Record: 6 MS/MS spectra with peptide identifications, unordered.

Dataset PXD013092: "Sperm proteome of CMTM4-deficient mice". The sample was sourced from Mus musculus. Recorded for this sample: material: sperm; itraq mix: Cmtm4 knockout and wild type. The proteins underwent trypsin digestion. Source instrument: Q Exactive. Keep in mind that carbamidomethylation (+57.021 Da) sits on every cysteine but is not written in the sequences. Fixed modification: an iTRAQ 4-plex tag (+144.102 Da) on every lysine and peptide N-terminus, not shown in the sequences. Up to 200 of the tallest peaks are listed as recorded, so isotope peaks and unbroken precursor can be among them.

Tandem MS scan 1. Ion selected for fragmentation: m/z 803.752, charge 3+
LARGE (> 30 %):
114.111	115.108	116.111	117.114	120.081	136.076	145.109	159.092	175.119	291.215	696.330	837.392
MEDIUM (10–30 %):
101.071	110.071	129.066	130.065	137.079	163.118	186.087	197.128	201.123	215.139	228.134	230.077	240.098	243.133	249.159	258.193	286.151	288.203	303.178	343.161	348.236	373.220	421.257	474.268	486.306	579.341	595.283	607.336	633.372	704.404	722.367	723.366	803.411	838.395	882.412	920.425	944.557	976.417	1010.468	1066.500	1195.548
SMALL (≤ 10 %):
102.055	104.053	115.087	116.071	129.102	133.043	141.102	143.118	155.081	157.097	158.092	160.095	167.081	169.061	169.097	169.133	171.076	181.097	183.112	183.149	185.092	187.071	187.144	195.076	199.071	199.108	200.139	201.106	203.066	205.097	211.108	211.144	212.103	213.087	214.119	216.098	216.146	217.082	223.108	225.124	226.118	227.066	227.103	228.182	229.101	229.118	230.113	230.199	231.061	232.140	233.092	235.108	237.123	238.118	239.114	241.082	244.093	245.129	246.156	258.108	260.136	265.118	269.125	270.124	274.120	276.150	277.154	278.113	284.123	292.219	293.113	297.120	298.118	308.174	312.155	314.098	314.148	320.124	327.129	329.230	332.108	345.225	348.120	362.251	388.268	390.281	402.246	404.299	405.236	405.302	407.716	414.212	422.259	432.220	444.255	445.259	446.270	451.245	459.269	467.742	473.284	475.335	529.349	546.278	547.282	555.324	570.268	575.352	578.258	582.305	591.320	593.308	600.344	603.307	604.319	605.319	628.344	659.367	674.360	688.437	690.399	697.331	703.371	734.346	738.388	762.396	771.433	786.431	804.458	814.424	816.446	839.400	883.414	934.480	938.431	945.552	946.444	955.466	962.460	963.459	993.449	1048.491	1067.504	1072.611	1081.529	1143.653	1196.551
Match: SLEPGWYSAMAQGQAISTLVR (good, 90%)
Chemical formula: C104[13C]3H169N28[15N]O32S | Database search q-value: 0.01 | Neutral mass: 2408.234 Da
Assignments:
y1 175.12
y5 575.35
y6 688.44
y9 944.56
y10 1072.61
y11 1143.65
b1 232.14
b2 345.23
b3 474.27
b5 628.34
b6 814.42
y1-NH3 158.09
a3 446.27
a6 786.43
internal AMA 274.12
internal EPG 284.12
internal QGQ 314.15
imm. Q 101.07
imm. E 102.06
imm. M 104.05
imm. Y 136.08
imm. W 159.09
cleaved tag 145.11
reporter ion 114.11
reporter ion 115.11
reporter ion 116.11
reporter ion 117.11
imm. Y M+1 137.08
imm. W M+1 160.10
y9 M+1 945.55

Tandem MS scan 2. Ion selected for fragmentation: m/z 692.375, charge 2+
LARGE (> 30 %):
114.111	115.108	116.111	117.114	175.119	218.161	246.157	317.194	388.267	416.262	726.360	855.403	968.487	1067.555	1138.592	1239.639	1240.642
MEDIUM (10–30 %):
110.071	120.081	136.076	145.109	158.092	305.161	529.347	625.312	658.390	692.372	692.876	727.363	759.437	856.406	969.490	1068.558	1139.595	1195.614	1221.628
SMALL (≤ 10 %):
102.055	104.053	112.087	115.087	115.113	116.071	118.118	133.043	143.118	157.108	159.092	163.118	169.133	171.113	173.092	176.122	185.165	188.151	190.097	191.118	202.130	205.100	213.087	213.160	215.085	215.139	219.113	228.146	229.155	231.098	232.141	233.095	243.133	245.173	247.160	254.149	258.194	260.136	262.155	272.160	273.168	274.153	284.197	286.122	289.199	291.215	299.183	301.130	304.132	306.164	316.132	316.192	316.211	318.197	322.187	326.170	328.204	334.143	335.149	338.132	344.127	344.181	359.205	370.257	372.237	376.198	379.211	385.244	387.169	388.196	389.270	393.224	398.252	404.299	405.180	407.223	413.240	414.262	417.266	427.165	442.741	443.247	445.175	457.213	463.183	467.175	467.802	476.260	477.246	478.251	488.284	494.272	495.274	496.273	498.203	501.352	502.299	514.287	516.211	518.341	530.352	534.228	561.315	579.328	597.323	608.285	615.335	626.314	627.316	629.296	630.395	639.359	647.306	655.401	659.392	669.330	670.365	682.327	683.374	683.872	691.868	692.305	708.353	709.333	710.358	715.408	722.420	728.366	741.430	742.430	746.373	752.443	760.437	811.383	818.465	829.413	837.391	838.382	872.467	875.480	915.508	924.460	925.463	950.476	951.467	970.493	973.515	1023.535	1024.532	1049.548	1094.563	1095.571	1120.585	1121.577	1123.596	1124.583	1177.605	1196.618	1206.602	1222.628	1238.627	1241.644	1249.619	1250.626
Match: TAVLETMTAFR (firm, 99%)
Chemical formula: C58[13C]3H102N15[15N]O18S | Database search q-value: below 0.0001 | Neutral mass: 1382.735 Da
Assignments:
y1 175.12
y2 322.19
y3 393.22
y4 494.27
y5 625.31
y6 726.36
y7 855.40
y8 968.49
y9 1067.56
y10 1138.59
b1 246.16
b2 317.19
b3 416.26
b4 529.35
b5 658.39
b6 759.44
y1-H2O 157.11
y1-NH3 158.09
y2-NH3 305.16
y3-NH3 376.20
y4-H2O 476.26
y4-NH3 477.25
y5-NH3 608.29
y6-H2O 708.35
y6-NH3 709.33
y7-H2O 837.39
y7-NH3 838.38
y8-H2O 950.48
y8-NH3 951.47
y9-H2O 1049.55
y10-H2O 1120.59
b2-H2O 299.18
b3-H2O 398.25
b6-H2O 741.43
b7-H2O 872.47
b8-H2O 973.52
a1 218.16
a2 289.20
a3 388.27
a4 501.35
a5 630.40
p-H2O++ 683.37
p++ 692.37
internal AV-CO 143.12
internal AV 171.11
internal TA 173.09
internal VL-CO 185.17
internal AF-CO 191.12
internal TM-CO 205.10
internal ET-H2O 213.09
internal VL 213.16
internal TM-H2O 215.09
internal LE-CO 215.14
internal AF 219.11
internal ET 231.10
internal TM 233.10
internal LE 243.13
internal AVL 284.20
internal MTA-H2O 286.12
internal MTA 304.13
internal TMT-H2O 316.13
internal LET-H2O 326.17
internal TMT 334.14
internal LET 344.18
internal TMTA 405.18
internal AVLE 413.24
internal VLET 443.25
internal ETMT 463.18
imm. E 102.06
imm. M 104.05
imm. R-NH3 112.09
imm. F 120.08
cleaved tag 145.11
reporter ion 114.11
reporter ion 115.11
reporter ion 115.11
reporter ion 116.11
reporter ion 117.11
reporter ion M+1 118.12
y1 M+1 176.12
b1 M+1 247.16
y2-NH3 M+1 306.16
b2 M+1 318.20
a3 M+1 389.27
b3 M+1 417.27
y4-NH3 M+1 478.25
y4 M+1 495.27
b4 M+1 530.35
y5 M+1 626.31
y5 M+2 627.32
b5 M+1 659.39
p-H2O++ M+1 683.87
p++ M+1 692.88
y6 M+1 727.36
y6 M+2 728.37
b6-H2O M+1 742.43
b6 M+1 760.44
y7 M+1 856.41
y8 M+1 969.49
y8 M+2 970.49
y9 M+1 1068.56
y10 M+1 1139.60

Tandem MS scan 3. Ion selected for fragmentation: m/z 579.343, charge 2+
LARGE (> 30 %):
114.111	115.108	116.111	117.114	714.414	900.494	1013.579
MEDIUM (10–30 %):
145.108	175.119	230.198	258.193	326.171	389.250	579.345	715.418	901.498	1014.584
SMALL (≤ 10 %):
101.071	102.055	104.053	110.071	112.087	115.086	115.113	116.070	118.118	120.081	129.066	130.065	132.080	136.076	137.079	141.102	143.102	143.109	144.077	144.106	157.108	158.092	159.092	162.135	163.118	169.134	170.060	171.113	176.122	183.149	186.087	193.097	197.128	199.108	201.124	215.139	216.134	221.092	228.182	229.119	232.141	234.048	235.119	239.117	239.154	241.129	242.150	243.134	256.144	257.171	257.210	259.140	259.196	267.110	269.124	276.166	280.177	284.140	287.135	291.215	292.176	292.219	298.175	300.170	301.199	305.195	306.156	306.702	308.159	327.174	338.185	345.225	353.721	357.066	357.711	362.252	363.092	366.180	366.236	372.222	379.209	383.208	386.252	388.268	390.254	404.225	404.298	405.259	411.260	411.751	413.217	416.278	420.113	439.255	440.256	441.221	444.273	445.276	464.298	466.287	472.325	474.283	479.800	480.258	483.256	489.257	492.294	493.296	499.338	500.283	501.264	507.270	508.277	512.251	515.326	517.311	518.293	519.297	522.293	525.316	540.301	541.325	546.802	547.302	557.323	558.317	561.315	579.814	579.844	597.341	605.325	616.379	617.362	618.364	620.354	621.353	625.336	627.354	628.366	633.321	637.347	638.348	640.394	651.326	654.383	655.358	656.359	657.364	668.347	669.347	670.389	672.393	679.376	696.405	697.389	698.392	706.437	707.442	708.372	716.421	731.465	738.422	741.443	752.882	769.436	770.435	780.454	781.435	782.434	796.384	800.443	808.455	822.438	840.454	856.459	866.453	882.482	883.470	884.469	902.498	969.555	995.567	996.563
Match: LWPVEITR (firm, 99%)
Chemical formula: C52[13C]3H88N13[15N]O13 | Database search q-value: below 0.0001 | Neutral mass: 1156.671 Da
Assignments:
y1 175.12
y2 276.17
y3 389.25
y4 518.29
y5 617.36
y6 714.41
y6++ 357.71
y7 900.49
b1 258.19
b2 444.27
b3 541.33
b4 640.39
b5 769.44
y1-H2O 157.11
y1-NH3 158.09
y2-NH3 259.14
y3-NH3 372.22
y4-H2O 500.28
y4-NH3 501.26
y6-H2O 696.41
y6-NH3 697.39
y7-H2O 882.48
y7-NH3 883.47
a1 230.20
a2 416.28
a5 741.44
p++ 579.35
internal PV-CO 169.13
internal PV 197.13
internal VE-CO 201.12
internal IT 215.14
internal VE 229.12
internal EI 243.13
internal WP-CO 256.14
internal WP 284.14
internal PVE-H2O 308.16
internal PVE 326.17
internal WPV 383.21
internal PVEI 439.26
internal WPVE 512.25
internal PVEIT 540.30
imm. E 102.06
imm. R-NH3 112.09
imm. W 159.09
cleaved tag 145.11
reporter ion 114.11
reporter ion 115.11
reporter ion 115.11
reporter ion 116.11
reporter ion 117.11
reporter ion M+1 118.12
y1 M+1 176.12
b1 M+1 259.20
internal PVE M+1 327.17
y3 M+1 390.25
internal PVEI M+1 440.26
b2 M+1 445.28
y4 M+1 519.30
p++ M+1 579.84
y5 M+1 618.36
y6-NH3 M+1 698.39
y6 M+1 715.42
y6 M+2 716.42
b5 M+1 770.44
y7-NH3 M+1 884.47
y7 M+1 901.50
y7 M+2 902.50

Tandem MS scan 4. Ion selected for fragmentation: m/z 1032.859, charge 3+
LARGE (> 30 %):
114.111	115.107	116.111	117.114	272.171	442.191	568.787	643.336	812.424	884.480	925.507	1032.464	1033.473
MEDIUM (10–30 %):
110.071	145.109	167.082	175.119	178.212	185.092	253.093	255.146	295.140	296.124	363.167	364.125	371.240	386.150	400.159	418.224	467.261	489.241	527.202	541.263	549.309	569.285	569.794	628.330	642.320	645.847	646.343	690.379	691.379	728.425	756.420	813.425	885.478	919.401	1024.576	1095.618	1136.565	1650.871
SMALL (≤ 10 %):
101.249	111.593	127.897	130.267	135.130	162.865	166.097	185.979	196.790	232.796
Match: LCPQLQHDFYPSEELAVLPSQEVPR (firm, 99%)
Chemical formula: C136[13C]3H214N35[15N]O42S | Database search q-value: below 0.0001 | Neutral mass: 3095.555 Da
Assignments:
y1 175.12
y2 272.17
y3 371.24
y7 812.42
y8 925.51
y9 1024.58
y10 1095.62
y15 1650.87
b2 418.22
b4 643.34
b5 756.42
b6 884.48
b8 1136.57
b8++ 568.79
b9++ 642.32
y2-NH3 255.15
a5 728.43
internal PS-H2O 167.08
internal PS 185.09
internal HD 253.09
internal CPQ 386.15
internal HDF 400.16
internal PSQE 442.19
internal PQLQ 467.26
internal PSQEV 541.26
imm. H 110.07
cleaved tag 145.11
reporter ion 114.11
reporter ion 115.11
reporter ion 116.11
reporter ion 117.11
b8++ M+1 569.29
y7 M+1 813.43
b6 M+1 885.48

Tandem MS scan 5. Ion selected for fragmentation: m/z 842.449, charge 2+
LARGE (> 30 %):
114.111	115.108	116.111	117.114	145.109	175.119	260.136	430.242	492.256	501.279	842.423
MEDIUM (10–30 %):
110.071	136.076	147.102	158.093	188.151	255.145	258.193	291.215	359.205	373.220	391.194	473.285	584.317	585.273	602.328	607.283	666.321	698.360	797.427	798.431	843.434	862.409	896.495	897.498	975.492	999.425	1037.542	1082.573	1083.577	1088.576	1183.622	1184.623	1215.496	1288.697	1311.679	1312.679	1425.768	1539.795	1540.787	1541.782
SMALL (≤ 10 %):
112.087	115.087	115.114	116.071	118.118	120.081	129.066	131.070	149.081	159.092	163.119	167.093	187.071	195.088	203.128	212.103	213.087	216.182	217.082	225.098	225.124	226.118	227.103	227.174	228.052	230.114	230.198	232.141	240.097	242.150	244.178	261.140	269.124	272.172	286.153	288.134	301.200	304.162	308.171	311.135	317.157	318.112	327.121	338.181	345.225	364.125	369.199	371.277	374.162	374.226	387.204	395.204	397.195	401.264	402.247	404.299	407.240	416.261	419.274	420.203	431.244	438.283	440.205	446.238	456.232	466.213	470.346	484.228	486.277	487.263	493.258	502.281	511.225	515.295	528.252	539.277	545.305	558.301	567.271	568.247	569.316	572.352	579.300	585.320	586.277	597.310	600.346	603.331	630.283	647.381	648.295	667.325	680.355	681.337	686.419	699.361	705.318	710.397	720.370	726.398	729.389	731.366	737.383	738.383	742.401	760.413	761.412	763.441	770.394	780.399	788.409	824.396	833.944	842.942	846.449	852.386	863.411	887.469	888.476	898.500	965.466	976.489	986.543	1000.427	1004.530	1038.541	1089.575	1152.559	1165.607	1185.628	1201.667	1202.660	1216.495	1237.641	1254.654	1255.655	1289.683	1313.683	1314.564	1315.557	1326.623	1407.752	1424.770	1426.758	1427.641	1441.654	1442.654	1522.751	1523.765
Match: DLGATWVVLGHSER (firm, 99%)
Chemical formula: C72[13C]3H118N21[15N]O22 | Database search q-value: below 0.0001 | Neutral mass: 1682.883 Da
Assignments:
y1 175.12
y2 304.16
y3 391.19
y4 528.25
y5 585.27
y6 698.36
y7 797.43
y8 896.50
y9 1082.57
y10 1183.62
y11 1254.65
y12 1311.68
y13 1424.77
b1 260.14
b2 373.22
b3 430.24
b4 501.28
b5 602.33
b6 788.41
b7 887.47
b8 986.54
y1-NH3 158.09
y2-H2O 286.15
y4-NH3 511.23
y5-NH3 568.25
y6-NH3 681.34
y7-NH3 780.40
y10-H2O 1165.61
y11-NH3 1237.64
b5-H2O 584.32
b6-H2O 770.39
a1 232.14
a2 345.23
a3 402.25
a4 473.29
a6 760.41
p-NH3++ 833.94
internal GA 129.07
internal GH-CO 167.09
internal GH 195.09
internal GAT-H2O 212.10
internal SE 217.08
internal HS 225.10
internal GAT 230.11
internal LGA 242.15
internal TW 288.13
internal LGH 308.17
internal TWV 387.20
internal LGHS 395.20
internal VLGH 407.24
imm. H 110.07
imm. R-NH3 112.09
imm. W 159.09
cleaved tag 145.11
reporter ion 114.11
reporter ion 115.11
reporter ion 115.11
reporter ion 116.11
reporter ion 117.11
reporter ion M+1 118.12
b1 M+1 261.14
b2 M+1 374.23
b3 M+1 431.24
b4 M+1 502.28
b5-H2O M+1 585.32
y5 M+1 586.28
b5 M+1 603.33
y6 M+1 699.36
a6 M+1 761.41
y7 M+1 798.43
b7 M+1 888.48
y8 M+1 897.50
y8 M+2 898.50
y9 M+1 1083.58
y10 M+1 1184.62
y10 M+2 1185.63
y11 M+1 1255.66
y12 M+1 1312.68
y12 M+2 1313.68
y13 M+1 1425.77

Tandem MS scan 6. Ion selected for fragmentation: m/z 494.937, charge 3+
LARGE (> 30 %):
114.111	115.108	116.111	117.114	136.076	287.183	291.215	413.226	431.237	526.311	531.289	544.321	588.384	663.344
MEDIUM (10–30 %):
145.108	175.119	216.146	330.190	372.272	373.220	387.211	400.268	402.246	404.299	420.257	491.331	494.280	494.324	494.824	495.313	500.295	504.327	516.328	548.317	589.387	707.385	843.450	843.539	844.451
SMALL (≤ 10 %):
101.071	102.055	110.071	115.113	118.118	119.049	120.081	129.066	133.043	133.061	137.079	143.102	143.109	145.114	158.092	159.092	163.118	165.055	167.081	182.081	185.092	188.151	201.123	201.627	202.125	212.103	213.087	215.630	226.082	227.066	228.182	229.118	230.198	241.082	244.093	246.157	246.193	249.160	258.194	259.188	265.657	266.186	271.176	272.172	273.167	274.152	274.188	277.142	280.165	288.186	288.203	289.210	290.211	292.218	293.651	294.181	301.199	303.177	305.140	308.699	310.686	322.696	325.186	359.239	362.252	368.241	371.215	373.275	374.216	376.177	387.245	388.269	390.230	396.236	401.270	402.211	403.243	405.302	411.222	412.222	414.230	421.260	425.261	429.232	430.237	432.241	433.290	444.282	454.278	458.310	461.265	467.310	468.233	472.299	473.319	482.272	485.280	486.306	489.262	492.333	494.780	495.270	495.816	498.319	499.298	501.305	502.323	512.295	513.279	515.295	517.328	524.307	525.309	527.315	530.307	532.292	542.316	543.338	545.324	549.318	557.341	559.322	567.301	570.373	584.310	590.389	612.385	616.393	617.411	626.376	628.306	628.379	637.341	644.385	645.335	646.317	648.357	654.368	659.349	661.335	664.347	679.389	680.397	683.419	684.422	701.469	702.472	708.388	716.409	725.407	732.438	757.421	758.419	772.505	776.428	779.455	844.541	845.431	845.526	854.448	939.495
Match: ANTLYIDQEK (firm, 99%)
Chemical formula: C60[13C]6H107N15[15N]2O21 | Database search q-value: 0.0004 | Neutral mass: 1481.789 Da
Assignments:
y1 291.22
y2 420.26
y3 548.32
y4 663.34
y5 776.43
y6 939.50
b1 216.15
b2 330.19
b3 431.24
b4 544.32
b5 707.39
y1-NH3 274.19
y2-H2O 402.25
y3-H2O 530.31
y3-NH3 531.29
y3-H2O++ 265.66
y4-H2O 645.34
y4-NH3 646.32
b3-H2O 413.23
b4-H2O 526.31
a1 188.15
a3 403.24
a4 516.33
a5 679.39
p-NH3+++ 489.26
internal ID-CO 201.12
internal ID 229.12
internal DQ 244.09
imm. Q 101.07
imm. E 102.06
imm. Y 136.08
cleaved tag 145.11
reporter ion 114.11
reporter ion 115.11
reporter ion 115.11
reporter ion 116.11
reporter ion 117.11
reporter ion M+1 118.12
imm. Y M+1 137.08
y1 M+1 292.22
b3-H2O M+1 414.23
y2 M+1 421.26
b3 M+1 432.24
a4 M+1 517.33
b4-H2O M+1 527.32
y3-NH3 M+1 532.29
b4 M+1 545.32
y3 M+1 549.32
y4 M+1 664.35
a5 M+1 680.40
b5 M+1 708.39